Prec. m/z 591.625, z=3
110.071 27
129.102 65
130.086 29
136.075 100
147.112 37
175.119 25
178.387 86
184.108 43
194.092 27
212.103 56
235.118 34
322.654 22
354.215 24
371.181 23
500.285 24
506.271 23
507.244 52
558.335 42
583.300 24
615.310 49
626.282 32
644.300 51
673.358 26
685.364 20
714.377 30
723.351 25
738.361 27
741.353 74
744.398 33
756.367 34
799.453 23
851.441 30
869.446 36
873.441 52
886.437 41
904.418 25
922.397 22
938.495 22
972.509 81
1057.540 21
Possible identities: {"TGPHLYSIYPHGSTDK": 0.90}
Modified residues: none; Molecular formula: C80H117N21O25; Monoisotopic mass: 1771.8529 Da; Explained intensity: 49%; Bonds covered: 7 of 15; Protein match: Proteasome subunit beta type-7 (PSMB7, Q99436); Position in protein: 149-164; Neutral mass: 1771.853 Da; Stretches of unproven order: T1-L5, Y6-S7, G12-D15
Fragment ions:
147.112,y1 +K
507.244,y5
644.300,y6 +H
322.654,y6++
741.353,y7 +P
371.181,y7++
904.418,y8 +Y
506.271,b5
756.367,b7 +YS
869.446,b8 +I
129.102,y1-H2O
130.086,y1-NH3
626.282,y6-H2O
723.351,y7-H2O
738.361,b7-H2O
851.441,b8-H2O
235.118,PH internal
110.071,imm H
136.075,imm Y

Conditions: Species: Homo sapiens. Facial skin collected by microdermabrasion-like sampling; bead-vortex lysis, RapiGest extraction, reduction, alkylation, trypsin digestion, desalting; nanoLC-MS/MS data-dependent acquisition on Orbitrap Fusion Lumos, label-free XIC quantitation in PatternLab V. Sample conditions: material: facial skin (microdermabrasion sample). Protease for the digest: trypsin. Acquisition: HCD on Orbitrap Fusion Lumos.